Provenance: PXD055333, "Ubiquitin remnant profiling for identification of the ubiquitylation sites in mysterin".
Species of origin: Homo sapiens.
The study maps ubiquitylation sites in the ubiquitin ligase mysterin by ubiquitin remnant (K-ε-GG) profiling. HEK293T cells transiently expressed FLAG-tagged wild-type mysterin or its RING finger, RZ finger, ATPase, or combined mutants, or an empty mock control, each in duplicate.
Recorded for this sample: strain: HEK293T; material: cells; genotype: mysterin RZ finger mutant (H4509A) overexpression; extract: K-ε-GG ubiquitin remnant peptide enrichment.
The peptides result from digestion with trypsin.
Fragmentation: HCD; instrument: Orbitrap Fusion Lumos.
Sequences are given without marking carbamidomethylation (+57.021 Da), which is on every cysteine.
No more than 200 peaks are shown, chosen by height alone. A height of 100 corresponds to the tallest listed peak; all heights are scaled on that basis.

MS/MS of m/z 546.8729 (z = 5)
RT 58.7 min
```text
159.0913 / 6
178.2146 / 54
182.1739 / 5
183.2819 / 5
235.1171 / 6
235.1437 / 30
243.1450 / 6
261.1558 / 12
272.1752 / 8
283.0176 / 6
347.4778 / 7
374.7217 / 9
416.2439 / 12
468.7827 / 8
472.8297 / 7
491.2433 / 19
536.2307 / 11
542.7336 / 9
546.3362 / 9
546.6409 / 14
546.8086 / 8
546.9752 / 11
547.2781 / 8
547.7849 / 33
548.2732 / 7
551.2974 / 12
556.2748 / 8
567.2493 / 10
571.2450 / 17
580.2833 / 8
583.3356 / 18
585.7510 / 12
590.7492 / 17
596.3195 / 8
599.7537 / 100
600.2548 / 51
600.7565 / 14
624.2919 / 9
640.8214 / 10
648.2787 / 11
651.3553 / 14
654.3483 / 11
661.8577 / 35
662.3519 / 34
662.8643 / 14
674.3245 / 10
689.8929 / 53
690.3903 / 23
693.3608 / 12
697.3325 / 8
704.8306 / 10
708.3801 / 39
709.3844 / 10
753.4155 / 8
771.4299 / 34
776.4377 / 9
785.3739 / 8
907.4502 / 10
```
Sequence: no peptide assigned
Observed mass: 2729.328 Da